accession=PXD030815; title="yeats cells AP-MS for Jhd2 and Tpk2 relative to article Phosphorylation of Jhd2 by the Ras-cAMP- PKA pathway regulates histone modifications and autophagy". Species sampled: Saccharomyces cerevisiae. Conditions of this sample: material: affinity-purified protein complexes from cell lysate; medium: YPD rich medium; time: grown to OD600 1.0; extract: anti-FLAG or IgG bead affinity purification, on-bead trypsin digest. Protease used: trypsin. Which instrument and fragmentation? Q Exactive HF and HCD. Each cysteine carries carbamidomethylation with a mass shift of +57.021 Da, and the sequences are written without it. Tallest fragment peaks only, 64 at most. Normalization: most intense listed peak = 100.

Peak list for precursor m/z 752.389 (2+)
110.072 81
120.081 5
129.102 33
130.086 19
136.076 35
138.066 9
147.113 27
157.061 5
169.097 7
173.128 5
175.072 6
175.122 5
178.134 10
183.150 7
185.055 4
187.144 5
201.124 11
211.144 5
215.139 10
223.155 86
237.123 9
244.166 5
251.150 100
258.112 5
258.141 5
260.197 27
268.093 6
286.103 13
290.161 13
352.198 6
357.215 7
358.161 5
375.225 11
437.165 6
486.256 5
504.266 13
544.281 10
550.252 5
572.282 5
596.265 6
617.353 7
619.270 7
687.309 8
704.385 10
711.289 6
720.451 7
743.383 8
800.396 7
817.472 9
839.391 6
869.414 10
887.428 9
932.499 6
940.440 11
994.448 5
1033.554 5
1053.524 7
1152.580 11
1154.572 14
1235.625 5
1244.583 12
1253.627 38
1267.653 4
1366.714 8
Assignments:
110.072 → H immonium
129.102 → y1-H2O+
130.086 → y1-NH3+
136.076 → Y immonium
147.113 → y1+
173.128 → internal LS-CO
187.144 → internal LT-CO
201.124 → internal LS
215.139 → internal LT
223.155 → a2+
251.150 → b2+
260.197 → y2+
352.198 → b3+
357.215 → y3-H2O+
358.161 → internal IED
375.225 → y3+
437.165 → internal TGYD
486.256 → y4-H2O+
504.266 → y4+
572.282 → b5+
617.353 → y5+
687.309 → b6+
704.385 → y6+
743.383 → parent-H2O++
800.396 → b7+
817.472 → y7+
869.414 → b8-H2O+
887.428 → b8+
932.499 → y8+
1152.580 → y10+
1235.625 → y11-H2O+
1244.583 → b11+
1253.627 → y11+
1366.714 → y12+
Peptide: HLTGYDLSIEDLK (prob. 99%)
Modified residues: none; Cleavages seen: 11 of 12; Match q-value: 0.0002; From protein: Transketolase 1 (TKL1, P23254); Organism: Saccharomyces cerevisiae; Measured neutral mass: 1502.763 Da; Cleavage: one end was not made by the enzyme